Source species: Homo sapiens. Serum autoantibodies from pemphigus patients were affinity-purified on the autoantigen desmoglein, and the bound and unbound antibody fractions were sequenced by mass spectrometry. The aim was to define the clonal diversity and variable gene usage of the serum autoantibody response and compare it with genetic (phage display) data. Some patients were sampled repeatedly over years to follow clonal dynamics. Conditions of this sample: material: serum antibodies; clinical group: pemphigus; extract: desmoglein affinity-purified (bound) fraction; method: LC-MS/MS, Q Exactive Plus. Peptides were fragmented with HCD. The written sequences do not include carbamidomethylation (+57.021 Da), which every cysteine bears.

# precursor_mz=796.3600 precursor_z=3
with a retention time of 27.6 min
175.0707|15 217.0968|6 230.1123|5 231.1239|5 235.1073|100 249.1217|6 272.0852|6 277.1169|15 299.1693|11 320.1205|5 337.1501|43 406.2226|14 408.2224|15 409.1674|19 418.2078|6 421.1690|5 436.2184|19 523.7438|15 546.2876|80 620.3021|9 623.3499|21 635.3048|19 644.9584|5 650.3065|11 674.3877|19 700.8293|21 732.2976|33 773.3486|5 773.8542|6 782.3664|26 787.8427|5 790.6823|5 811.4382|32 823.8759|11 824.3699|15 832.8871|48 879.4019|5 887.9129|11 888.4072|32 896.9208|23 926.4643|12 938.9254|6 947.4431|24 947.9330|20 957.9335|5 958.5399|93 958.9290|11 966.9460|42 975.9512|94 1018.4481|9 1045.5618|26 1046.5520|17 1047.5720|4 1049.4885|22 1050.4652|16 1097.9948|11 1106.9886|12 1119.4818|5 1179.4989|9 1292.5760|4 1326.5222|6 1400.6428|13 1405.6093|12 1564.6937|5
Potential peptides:
#1 SSN(deam)FGTQTYTCNVDHKPSNTK (fairly high)
#2 SSNFGTQTYTCNVDHKPSNTK with an M+1 precursor (very low)
Mods: deamidation on N3 | Elemental formula: C99H151N29O38S | Mass error: +3.6 ppm | Bonds covered: 13 of 20 | From protein: Immunoglobulin heavy constant gamma 2 (IGHG2, P01859)
Assigned peaks, assuming the first: 175.0707 = b2, 230.1123 = internal TQ, 272.0852 = b3-H2O, 320.1205 = internal N(deam)FG, 406.2226 = y7²⁺, 421.1690 = internal N(deam)FGT, 546.2876 = y5, 650.3065 = y11²⁺, 674.3877 = y6, 700.8293 = y12²⁺, 773.3486 = y13-H2O²⁺, 773.8542 = y13-NH3²⁺, 782.3664 = y13²⁺, 790.6823 = parent-NH3³⁺, 811.4382 = y7, 823.8759 = y14-H2O²⁺, 824.3699 = y14-NH3²⁺, 832.8871 = y14²⁺, 887.9129 = y15-H2O²⁺, 888.4072 = y15-NH3²⁺, 896.9208 = y15²⁺, 926.4643 = y8, 938.9254 = y16-NH3²⁺, 947.4431 = y16²⁺, 966.9460 = y17-H2O²⁺, 975.9512 = y17²⁺, 1049.4885 = y18²⁺, 1097.9948 = y19-H2O²⁺, 1106.9886 = y19²⁺, 1400.6428 = y12